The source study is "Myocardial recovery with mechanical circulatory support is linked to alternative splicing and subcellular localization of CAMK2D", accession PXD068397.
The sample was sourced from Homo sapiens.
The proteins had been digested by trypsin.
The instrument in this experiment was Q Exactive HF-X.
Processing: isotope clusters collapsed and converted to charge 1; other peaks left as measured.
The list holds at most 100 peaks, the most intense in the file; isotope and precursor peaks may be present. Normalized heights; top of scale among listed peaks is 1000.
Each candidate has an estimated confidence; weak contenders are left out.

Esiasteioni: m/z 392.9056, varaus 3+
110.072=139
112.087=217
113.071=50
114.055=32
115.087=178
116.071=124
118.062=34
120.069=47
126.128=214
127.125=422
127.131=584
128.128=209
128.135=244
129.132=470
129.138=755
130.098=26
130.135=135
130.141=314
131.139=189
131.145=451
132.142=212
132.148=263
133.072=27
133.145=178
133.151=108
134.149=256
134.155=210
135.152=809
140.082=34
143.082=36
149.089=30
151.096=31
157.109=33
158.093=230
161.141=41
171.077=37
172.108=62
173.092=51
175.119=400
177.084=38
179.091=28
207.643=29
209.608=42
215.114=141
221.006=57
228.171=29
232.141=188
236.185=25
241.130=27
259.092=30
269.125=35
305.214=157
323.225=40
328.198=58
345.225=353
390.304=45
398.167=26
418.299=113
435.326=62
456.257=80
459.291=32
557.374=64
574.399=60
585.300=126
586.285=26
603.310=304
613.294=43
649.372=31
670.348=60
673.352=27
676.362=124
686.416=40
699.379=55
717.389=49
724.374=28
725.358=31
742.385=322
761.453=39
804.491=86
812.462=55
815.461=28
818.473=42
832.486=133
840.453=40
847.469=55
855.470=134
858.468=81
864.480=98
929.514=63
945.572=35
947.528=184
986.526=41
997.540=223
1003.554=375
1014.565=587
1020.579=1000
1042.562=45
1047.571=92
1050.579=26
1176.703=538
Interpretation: [+304.2071]-IREELGR, probability 45% / [+304.2071]-LREELGR, probability 45%
These differ only by I and L, which have the same mass.
Peak assignments (best match): immonium R-NH3 (112.087); reporter ion (126.128); reporter ion (127.125); reporter ion (127.131); reporter ion (128.128); reporter ion (128.135); reporter ion (129.132); reporter ion (129.138); reporter ion (130.135); reporter ion (130.141); reporter ion (131.139); reporter ion (131.145); reporter ion (132.142); reporter ion (132.148); reporter ion (133.145); reporter ion (133.151); reporter ion (134.149); reporter ion (134.155); reporter ion (135.152); y1-H2O (157.109); y1-NH3 (158.093); y1 (175.119); y2-NH3 (215.114); y2 (232.141); tag ion (305.214); y3-NH3 (328.198); y3 (345.225); a1 (390.304); b1 (418.299); y4-H2O (456.257); b2-NH3 (557.374); b2 (574.399); y5-H2O (585.300); y5-NH3 (586.285); y5 (603.310); b3-NH3 (686.416); y6-NH3 (742.385); a4 (804.491); b4-NH3 (815.461); b4 (832.486); b5 (945.572); prec (1176.703)